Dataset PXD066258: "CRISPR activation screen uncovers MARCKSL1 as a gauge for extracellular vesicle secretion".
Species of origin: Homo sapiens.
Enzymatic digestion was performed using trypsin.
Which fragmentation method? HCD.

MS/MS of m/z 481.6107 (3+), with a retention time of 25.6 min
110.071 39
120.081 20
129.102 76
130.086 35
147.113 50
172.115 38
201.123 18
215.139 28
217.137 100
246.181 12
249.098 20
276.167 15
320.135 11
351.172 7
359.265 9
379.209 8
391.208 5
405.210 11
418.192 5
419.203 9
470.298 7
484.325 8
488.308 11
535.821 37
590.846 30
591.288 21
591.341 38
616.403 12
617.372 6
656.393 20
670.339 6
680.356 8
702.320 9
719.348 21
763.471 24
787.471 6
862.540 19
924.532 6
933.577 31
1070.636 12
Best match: MIQHAVFKELVK
Conf.: 0.99
Close rivals: none close
PTMs: none; Molecular formula: C67H111N17O16S; Precursor error: -0.9 ppm; Protein match: Signal recognition particle subunit SRP54 (SRP54, P61011); Protein positions: 74-85; Organism: Homo sapiens; Observed mass: 1441.810 Da; Order not fixed by the main ion series: I2-Q3
Assignments:
110.071 39 immonium H
120.081 20 immonium F
129.102 76 y1-H2O
130.086 35 y1-NH3
147.113 50 y1
172.115 38 none
201.123 18 none
215.139 28 none
217.137 100 a2
246.181 12 y2
249.098 20 none
276.167 15 none
320.135 11 none
351.172 7 none
359.265 9 y3
379.209 8 internal-IQH
391.208 5 none
405.210 11 b7-H2O++
418.192 5 none
419.203 9 none
470.298 7 y4-H2O
484.325 8 none
488.308 11 y4
535.821 37 y9++
590.846 30 y10-H2O++
591.288 21 none
591.341 38 y10-NH3++
616.403 12 y5
617.372 6 none
656.393 20 y11++
670.339 6 none
680.356 8 b6
702.320 9 none
719.348 21 none
763.471 24 y6
787.471 6 none
862.540 19 y7
924.532 6 none
933.577 31 y8
1070.636 12 y9